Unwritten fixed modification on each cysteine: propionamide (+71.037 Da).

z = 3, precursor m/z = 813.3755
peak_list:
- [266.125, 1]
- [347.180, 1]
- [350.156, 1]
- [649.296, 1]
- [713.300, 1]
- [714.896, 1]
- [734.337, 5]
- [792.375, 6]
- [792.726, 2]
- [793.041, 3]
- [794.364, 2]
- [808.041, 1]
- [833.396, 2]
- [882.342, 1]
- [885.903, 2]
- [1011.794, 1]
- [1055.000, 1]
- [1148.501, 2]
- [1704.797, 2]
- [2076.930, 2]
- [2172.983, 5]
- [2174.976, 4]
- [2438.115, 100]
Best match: HQGVMVGMGQKDCYVGDEAQSK (possible, 60%)
Neutral mass: 2437.105 Da
What each peak is: b2 (266.125); b13-NH3^2+ (713.300); y7 (734.337); b14-H2O^2+ (794.364); y8 (833.396); b15 (1704.797); b19 (2076.930); y20 (2172.983); precursor (2438.115)

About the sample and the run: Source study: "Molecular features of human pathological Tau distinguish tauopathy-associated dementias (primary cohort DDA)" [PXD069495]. Origin (species): Homo sapiens. Digestion: trypsin. Instrument used: timsTOF Pro.